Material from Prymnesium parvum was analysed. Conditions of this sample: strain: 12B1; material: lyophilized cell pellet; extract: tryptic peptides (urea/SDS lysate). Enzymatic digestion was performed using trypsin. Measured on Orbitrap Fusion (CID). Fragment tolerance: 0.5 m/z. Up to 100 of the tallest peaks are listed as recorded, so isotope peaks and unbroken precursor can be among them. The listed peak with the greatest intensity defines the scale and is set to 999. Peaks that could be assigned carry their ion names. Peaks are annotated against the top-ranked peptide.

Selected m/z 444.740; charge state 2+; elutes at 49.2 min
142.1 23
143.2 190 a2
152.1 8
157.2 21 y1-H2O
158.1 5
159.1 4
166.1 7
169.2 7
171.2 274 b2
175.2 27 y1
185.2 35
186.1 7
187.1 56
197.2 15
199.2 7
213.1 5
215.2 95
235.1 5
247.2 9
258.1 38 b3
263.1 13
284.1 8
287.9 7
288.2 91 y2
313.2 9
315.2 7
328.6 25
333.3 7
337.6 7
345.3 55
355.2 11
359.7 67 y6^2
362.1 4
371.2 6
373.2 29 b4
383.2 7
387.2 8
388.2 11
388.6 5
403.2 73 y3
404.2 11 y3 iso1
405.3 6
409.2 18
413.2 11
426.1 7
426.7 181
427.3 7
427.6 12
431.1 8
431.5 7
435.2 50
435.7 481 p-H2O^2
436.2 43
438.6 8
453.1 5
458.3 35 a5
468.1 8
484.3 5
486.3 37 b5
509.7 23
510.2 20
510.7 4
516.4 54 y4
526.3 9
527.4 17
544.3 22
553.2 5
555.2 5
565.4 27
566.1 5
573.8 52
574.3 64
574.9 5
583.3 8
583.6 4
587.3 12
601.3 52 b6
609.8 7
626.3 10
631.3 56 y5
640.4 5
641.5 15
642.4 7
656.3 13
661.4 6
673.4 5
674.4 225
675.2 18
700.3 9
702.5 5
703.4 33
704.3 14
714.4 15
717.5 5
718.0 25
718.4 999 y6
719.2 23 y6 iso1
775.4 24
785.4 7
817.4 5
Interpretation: AVSDLDLR
How sure: secure
Runners-up: -
Modified residues: none
Formula: C37H65N11O14
Matched intensity: 62%
Bond coverage: 6 of 7
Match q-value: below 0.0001
Organism: Prymnesium parvum